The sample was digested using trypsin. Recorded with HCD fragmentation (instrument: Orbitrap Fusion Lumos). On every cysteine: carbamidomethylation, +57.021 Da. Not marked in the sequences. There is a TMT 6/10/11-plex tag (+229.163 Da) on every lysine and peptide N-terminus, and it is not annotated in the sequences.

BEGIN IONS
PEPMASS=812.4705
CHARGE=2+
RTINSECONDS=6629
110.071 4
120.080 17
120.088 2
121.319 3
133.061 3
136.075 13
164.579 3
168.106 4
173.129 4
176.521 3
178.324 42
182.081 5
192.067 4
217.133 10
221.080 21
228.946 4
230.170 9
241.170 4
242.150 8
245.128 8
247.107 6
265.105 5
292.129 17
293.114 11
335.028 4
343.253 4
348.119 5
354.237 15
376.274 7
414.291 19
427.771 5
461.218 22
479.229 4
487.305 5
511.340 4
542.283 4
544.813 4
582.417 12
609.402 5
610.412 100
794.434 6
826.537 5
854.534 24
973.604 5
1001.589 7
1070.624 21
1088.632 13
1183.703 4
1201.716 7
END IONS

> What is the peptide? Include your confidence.
LAPVPFFSLLQY, firm, 99%

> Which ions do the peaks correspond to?
610.412,b4
854.534,b6
1070.624,b8-H2O
414.291,b2
120.080,imm. F
292.129,y2-H2O
136.075,imm. Y
1088.632,b8
582.417,a4
293.114,y2-NH3
217.133,int. PF-CO
230.170,whole tag
245.128,int. PF
242.150,int. LQ
1201.716,b9
182.081,y1
826.537,a6
479.229,int. PFFS
343.253,b1
1183.703,b9-H2O
511.340,b3

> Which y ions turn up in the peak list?
y1.